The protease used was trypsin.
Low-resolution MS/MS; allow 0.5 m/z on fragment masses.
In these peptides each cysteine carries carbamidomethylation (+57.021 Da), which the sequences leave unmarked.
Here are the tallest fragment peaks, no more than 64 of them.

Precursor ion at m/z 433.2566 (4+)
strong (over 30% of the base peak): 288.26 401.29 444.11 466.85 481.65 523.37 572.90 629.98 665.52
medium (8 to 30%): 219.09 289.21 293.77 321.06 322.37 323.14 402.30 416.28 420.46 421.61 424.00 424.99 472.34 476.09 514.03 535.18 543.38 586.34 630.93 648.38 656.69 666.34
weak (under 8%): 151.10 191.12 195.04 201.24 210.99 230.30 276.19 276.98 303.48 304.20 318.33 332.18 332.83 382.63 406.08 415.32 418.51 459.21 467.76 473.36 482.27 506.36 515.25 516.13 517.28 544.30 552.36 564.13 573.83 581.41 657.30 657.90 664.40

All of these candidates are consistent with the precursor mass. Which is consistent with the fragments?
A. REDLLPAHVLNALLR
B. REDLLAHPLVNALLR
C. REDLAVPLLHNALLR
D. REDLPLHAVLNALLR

B, which is REDLLAHPLVNALLR.

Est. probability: 0.98
Peaks accounted for: y2 (288.26) | y5^2 (293.77) | y3 (401.29) | y3 iso1 (402.30) | b11^3 (420.46) | y12^3 or b12^3 (444.11) | b8^2 (466.85) | y4 (472.34) | y4 iso1 (473.36) | b13^3 (481.65) | b9^2 (523.37) | y10^2 (552.36) | b10^2 (572.90) | y5 (586.34) | b11^2 (629.98) | b12^2 or y12^2 (665.52)